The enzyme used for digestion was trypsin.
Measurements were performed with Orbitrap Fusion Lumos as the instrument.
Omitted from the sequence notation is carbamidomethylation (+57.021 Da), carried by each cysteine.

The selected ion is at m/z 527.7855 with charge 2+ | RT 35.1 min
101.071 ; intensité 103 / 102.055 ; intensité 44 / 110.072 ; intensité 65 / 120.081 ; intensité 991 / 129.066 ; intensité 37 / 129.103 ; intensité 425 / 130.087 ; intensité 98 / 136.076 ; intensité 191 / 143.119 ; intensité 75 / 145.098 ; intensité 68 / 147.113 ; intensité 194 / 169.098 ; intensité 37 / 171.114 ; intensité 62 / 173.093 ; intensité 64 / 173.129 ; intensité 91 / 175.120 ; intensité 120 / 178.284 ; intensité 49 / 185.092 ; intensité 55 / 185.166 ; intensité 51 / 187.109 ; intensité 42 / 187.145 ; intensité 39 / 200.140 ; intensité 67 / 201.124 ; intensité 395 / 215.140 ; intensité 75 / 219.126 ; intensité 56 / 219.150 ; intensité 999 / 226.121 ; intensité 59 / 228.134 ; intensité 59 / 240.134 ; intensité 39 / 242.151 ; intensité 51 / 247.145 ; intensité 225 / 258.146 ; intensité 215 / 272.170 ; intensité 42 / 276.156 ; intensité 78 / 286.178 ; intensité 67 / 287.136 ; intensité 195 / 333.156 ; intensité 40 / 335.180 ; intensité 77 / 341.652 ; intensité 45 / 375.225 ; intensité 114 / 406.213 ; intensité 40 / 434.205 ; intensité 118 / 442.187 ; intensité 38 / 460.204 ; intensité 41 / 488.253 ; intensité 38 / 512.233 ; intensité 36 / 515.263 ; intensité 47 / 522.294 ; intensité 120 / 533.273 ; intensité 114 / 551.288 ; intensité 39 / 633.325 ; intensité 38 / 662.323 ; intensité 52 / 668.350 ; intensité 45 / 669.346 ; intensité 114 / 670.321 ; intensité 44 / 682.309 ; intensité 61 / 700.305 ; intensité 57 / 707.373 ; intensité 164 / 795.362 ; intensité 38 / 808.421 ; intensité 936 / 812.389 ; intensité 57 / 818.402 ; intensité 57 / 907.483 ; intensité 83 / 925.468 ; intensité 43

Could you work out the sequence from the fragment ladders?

With m/z 527.7855 and charge 2+, the precursor has a neutral mass of 1053.556 Da.

y series, reading in from the C-terminus, initial value water plus a proton (19.018):
y1 147.113: +128.095 = K
y2 276.156: +129.043 = E
y3 375.225: +99.069 = V
y4 522.294: +147.069 = F
y6 707.373: +185.079 = perhaps A + N, or G + Q (order unknown)
y7 808.421: +101.048 = T
y8 907.483: +99.062 = V
From the end of the y ladder to the whole peptide (MH+): 147.08 = F

Reading the b ions from the N-terminus, with a proton (1.007) as the start:
b2 247.145: +246.138 = perhaps F + V (order unknown)
b(n) 533.273: +286.128 = an unresolved gap

Result: FVT[gap 185.079]FVEK, incomplete where a mass is shown.

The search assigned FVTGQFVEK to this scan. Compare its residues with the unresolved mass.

GQ weighs 185.080, for the gap of 185.079.
The whole peptide comes to 1053.549 Da, against 1053.556 measured.

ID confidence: 99%
Marked peaks: y1 (147.113), y2 (276.156), y3 (375.225), y4 (522.294), y6 (707.373), y7 (808.421), y8 (907.483), b2 (247.145), b5 (533.273), y1-18 (129.103), y1-17 (130.087), y2-18 (258.146), y5-17 (633.325), b5-18 (515.263), a2 (219.150), internal VT-28 (173.129), internal VT (201.124), internal TGQ (287.136), internal GQF (333.156), internal TGQF (434.205), imm. Q (101.071), imm. E (102.055), imm. F (120.081)